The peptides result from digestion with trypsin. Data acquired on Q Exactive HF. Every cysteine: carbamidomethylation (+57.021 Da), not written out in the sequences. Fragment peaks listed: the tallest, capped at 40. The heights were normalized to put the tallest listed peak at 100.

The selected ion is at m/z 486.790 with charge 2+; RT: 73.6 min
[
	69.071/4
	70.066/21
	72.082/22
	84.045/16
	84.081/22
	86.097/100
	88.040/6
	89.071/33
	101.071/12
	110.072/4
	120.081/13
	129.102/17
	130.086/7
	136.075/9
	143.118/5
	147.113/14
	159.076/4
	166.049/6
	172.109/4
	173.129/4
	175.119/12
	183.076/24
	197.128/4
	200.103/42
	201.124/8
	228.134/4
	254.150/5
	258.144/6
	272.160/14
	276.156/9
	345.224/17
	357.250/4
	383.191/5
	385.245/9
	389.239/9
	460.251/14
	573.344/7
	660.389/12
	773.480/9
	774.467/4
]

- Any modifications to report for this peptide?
  No, there is none to report.

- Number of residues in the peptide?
  The peptide has 9 residues.

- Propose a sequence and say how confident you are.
  - AQISALIEK [0.99]

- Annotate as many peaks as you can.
  y1 = 147.113 | y2 = 276.156 | y3 = 389.239 | y6 = 660.389 | y7 = 773.480 | b2 = 200.103 | y1-H2O = 129.102 | y1-NH3 = 130.086 | y2-H2O = 258.144 | b2-NH3 = 183.076 | b4-NH3 = 383.191 | a2 = 172.109 | int(SA) = 159.076 | int(IS-CO) = 173.129 | int(IS) = 201.124 | int(ISA-H2O) = 254.150 | int(ISA) = 272.160 | int(ISAL) = 385.245 | immonium E-H2O = 84.045 | immonium K-NH3 = 84.081 | immonium L/I = 86.097 | immonium Q = 101.071

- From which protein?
  Clp R domain-containing protein (LOC100814891, I1K6S6), residues 540 to 548; it is shared, with other genes numbering 1.